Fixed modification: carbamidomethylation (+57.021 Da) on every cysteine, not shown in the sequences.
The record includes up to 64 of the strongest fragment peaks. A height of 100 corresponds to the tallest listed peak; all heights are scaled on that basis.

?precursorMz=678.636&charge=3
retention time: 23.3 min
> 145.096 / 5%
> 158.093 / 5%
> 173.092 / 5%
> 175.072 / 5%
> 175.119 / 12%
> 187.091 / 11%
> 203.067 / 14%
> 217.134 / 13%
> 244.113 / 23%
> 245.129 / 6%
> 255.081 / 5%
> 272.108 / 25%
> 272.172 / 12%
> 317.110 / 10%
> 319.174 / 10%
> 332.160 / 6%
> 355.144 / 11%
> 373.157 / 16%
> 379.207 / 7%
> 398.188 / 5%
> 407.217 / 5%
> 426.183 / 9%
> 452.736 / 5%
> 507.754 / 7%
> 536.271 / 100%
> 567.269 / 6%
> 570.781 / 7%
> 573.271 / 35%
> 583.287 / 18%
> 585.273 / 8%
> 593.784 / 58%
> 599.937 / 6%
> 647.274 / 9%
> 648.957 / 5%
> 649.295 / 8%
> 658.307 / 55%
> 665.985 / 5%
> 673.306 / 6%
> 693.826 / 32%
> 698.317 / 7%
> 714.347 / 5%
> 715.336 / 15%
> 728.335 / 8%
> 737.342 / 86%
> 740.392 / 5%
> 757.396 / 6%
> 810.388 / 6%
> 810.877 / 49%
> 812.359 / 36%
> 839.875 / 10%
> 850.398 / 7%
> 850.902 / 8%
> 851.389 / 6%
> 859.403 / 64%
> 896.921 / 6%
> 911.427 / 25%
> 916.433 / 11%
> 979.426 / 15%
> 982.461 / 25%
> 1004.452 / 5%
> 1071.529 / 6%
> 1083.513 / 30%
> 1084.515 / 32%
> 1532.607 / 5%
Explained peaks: 175.119 -> y1, 272.172 -> y2, 379.207 -> y7++, 507.754 -> y10++, 1071.529 -> y11, 536.271 -> y11++, 593.784 -> y12++, 658.307 -> y13++, 693.826 -> y14++, 737.342 -> y15++, 810.877 -> y16++, 859.403 -> y17++, 573.271 -> y17+++, 916.433 -> y18++, 203.067 -> b2, 317.110 -> b3, 158.093 -> y1-NH3, 740.392 -> y7-NH3, 585.273 -> y12-NH3++, 649.295 -> y13-H2O++, 728.335 -> y15-H2O++, 850.398 -> y17-H2O++, 175.072 -> a2, 217.134 -> int(PF-CO), 245.129 -> int(PF), 332.160 -> int(PFS), 647.274 -> int(PFSAEN(+0.98)), 850.902 -> y17-H2O++ isotope
Candidate peptides:
1. SDNPFSAEN(+0.98)GGAEAGNSRPR	confident
Molecular formula: C81H124N28O34
Calculated mass: 2032.8835 Da
Bond coverage: 12 of 19

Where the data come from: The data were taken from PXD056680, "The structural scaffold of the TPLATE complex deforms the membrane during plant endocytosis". Taxon: Arabidopsis thaliana. Cleavage enzyme: trypsin.